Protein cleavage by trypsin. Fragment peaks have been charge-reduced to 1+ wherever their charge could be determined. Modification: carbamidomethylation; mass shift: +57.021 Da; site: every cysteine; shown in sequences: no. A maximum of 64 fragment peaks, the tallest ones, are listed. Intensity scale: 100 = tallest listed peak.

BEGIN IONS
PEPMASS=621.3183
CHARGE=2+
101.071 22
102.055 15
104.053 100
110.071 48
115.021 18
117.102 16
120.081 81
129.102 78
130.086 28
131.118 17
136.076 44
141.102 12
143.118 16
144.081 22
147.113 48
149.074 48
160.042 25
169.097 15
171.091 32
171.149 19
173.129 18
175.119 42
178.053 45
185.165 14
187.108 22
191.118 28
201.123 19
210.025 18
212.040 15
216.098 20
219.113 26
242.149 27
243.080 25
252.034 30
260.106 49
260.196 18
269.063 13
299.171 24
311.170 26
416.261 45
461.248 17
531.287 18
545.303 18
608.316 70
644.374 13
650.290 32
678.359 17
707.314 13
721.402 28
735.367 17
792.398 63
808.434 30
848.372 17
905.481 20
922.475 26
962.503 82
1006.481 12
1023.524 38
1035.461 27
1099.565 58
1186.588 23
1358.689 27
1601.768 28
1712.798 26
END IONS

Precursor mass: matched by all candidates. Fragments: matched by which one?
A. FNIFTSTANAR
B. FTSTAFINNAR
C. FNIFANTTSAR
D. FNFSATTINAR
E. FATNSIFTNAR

Option E, FATNSIFTNAR. b and y ions matched: 1 for A, 1 for B, 1 for C, 1 for D and 8 for E.

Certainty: firm, 99%
Assigned peaks:
m/z 120.081: F immonium
m/z 175.119: y1
m/z 191.118: a2
m/z 219.113: b2
m/z 461.248: y4
m/z 608.316: y5
m/z 721.402: y6
m/z 808.434: y7
m/z 922.475: y8
m/z 1023.524: y9